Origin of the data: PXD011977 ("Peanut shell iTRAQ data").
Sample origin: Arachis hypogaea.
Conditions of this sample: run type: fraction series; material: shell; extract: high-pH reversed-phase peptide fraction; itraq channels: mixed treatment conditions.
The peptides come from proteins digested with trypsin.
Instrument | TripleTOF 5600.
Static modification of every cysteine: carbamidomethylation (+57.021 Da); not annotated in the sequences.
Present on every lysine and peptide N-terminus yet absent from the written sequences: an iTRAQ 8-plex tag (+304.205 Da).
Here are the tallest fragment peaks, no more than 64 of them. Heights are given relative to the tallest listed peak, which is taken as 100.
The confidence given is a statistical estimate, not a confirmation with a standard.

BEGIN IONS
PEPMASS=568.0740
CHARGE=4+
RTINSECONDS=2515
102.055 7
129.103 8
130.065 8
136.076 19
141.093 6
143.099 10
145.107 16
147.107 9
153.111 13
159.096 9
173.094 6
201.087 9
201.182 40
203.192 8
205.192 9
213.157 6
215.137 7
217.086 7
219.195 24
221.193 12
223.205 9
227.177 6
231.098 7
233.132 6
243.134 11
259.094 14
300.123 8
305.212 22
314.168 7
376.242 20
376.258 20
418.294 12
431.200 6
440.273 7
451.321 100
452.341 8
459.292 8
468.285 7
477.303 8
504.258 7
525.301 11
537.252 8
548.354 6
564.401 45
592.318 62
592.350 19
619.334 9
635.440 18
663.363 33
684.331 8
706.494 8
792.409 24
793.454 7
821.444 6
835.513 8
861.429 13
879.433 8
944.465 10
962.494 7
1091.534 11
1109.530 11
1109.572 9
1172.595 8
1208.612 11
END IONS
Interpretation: ATDAESTEVILEAALK, probability 0.99
Chemical formula: C85[13C]14H169N23[15N]2O34 | Calculated mass: 2268.2674 Da | Mass error: -0.2 ppm | Order not shown by the fragments: T7-E8, E12-A13
Fragment assignments: imm. E 102.06, internal-AE-CO 173.09, internal-AE 201.09, internal-IL 227.18, internal-TE 231.10, internal-LE 243.13, cleaved tag 305.21, b1 376.24, y1 451.32, b2-H2O 459.29, b2 477.30, y2 564.40, b3 592.32, y3 635.44, b4 663.36, b5 792.41, y5 835.51, b6-H2O 861.43, b6 879.43, b8-H2O 1091.53, b8 1109.53, b9 1208.61